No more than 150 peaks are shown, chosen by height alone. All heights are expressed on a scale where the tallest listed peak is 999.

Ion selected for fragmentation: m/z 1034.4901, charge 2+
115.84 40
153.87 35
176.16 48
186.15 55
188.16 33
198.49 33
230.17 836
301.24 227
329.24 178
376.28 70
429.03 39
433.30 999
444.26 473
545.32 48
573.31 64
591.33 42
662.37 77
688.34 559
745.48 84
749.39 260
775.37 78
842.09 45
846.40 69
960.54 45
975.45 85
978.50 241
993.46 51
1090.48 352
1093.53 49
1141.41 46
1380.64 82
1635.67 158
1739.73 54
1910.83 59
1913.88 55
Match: [+229.1629]-VDEDSAEDTQSNDGK[+229.1629]
Probability correct: 0.99
Molecular formula: C77[13C]8H136N20[15N]2O37; Precursor error: +0.5 ppm; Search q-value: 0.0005; Source protein: STE20-like serine/threonine-protein kinase (SLK, Q9H2G2); Location: 561-575; Taxon: Homo sapiens; Observed mass: 2066.966 Da; Residues the ladder does not order: T9-Q10, N12-D13
Annotated peaks: 376.28 y1; 433.30 y2; 662.37 y4; 749.39 y5; 978.50 y7; 1093.53 y8; 1380.64 y11; 1739.73 y14; 329.24 b1; 444.26 b2; 573.31 b3; 688.34 b4; 775.37 b5; 846.40 b6; 975.45 b7; 1090.48 b8; 1635.67 b13; 301.24 a1; 545.32 a3; 230.17 tag ion

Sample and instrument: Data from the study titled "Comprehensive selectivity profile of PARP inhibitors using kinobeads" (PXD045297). The sample originates from Homo sapiens. The sample: material: lysate mix of HEK293, K-562, HepG2 cells and placenta; method: kinobeads pull-down, TMT labelled. The digesting enzyme was trypsin.